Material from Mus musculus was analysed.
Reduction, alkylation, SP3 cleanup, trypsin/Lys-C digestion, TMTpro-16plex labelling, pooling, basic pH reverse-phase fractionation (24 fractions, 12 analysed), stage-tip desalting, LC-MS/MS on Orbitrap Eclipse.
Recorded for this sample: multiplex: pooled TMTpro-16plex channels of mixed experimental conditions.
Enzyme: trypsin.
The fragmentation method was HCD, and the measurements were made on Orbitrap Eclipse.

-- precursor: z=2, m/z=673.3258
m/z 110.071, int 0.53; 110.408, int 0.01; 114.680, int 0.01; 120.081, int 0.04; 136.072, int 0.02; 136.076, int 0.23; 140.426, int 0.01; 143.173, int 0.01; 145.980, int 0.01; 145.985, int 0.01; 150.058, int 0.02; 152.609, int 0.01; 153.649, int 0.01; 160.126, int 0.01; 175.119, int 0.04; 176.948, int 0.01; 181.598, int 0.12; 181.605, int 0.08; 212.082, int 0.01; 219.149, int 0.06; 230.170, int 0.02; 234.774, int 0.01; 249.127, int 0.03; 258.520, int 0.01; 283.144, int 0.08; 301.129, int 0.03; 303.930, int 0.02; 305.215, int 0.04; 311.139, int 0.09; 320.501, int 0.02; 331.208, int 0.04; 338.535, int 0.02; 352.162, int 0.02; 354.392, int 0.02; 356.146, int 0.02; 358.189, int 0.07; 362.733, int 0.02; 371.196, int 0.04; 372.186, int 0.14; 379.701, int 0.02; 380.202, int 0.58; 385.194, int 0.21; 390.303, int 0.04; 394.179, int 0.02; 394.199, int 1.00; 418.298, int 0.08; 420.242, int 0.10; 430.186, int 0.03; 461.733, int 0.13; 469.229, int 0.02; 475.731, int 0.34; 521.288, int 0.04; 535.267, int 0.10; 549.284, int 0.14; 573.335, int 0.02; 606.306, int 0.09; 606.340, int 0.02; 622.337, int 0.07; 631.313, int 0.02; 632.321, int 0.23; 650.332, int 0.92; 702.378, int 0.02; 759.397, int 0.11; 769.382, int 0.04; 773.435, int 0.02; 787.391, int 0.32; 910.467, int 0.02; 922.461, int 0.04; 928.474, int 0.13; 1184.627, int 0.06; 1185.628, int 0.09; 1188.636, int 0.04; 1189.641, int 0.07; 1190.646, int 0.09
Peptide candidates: {"[TMTpro]-DETHYFVM": "near certain"}
Modifications: a TMTpro tag on the N-terminus
Molecular formula: C55[13C]7H89N11[15N]2O18S
Matched intensity: 64%
Bond coverage: 7 of 7
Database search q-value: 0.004
Taxon: Mus musculus
Neutral mass: 1344.637 Da
Termini: one end was not made by the enzyme
Assignments: H immonium = 110.071, F immonium = 120.081, Y immonium = 136.076, y1 = 150.058, y2 = 249.127, internal YF-CO = 283.144, internal HY = 301.129, intact tag = 305.215, internal YF = 311.139, b4-H2O++ = 385.194, b4++ = 394.199, b1 = 420.242, b5++ = 475.731, a2 = 521.288, b2 = 549.284, a3 = 622.337, b3-H2O = 632.321, b3 = 650.332, a4 = 759.397, b4-H2O = 769.382, b4 = 787.391